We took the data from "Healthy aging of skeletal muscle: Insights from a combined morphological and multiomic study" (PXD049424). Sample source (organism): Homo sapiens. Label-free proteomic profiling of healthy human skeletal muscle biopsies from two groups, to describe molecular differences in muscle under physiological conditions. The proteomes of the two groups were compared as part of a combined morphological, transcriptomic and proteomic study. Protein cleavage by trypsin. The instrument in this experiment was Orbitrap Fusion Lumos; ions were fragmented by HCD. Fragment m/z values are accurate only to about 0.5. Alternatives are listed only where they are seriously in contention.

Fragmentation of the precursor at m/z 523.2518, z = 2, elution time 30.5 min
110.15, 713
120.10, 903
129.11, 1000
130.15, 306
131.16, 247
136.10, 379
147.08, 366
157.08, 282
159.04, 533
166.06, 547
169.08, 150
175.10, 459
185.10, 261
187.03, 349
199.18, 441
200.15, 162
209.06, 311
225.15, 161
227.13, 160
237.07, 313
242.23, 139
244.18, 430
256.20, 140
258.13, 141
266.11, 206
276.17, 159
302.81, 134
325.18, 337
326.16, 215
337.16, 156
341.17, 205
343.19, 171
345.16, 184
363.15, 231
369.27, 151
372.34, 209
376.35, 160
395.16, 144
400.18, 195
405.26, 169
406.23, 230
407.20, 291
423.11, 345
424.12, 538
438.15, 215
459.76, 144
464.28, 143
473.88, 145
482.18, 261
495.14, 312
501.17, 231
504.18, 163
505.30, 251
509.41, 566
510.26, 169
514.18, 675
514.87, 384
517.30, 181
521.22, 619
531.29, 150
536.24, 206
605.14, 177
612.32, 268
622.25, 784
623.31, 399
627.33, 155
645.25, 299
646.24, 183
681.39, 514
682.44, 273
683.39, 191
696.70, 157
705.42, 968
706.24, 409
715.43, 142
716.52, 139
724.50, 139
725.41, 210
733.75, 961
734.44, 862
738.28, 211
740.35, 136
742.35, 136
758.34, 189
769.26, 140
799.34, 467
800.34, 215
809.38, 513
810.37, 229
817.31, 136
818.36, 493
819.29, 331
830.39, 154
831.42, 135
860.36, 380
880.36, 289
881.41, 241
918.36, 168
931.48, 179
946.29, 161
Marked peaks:
* 147.08 = y1 +K
* 276.17 = y2 +E
* 363.15 = y3 +S
* 623.31 = y5 +IF
* 738.28 = y6 +D
* 809.38 = y7 +A
* 880.36 = y8 +A
* 166.06 = b1 +(+27.99)-H
* 237.07 = b2 +A
* 423.11 = b4 +AD
* 536.24 = b5 +I
* 129.11 = y1-H2O
* 258.13 = y2-H2O
* 345.16 = y3-H2O
* 209.06 = a2
* 405.26 = y7++ or b4-H2O
* 514.18 = parent-H2O++
* 110.15 = immonium H
* 120.10 = immonium F
* 810.37 = y7 iso1
Putative peptide: (+27.99)-HAADIFSEK
Posterior probability: 85%
Formula: C46H68N12O16; Intensity explained: 26%; Backbone bonds with an ion: 8 of 8; Taxon: Homo sapiens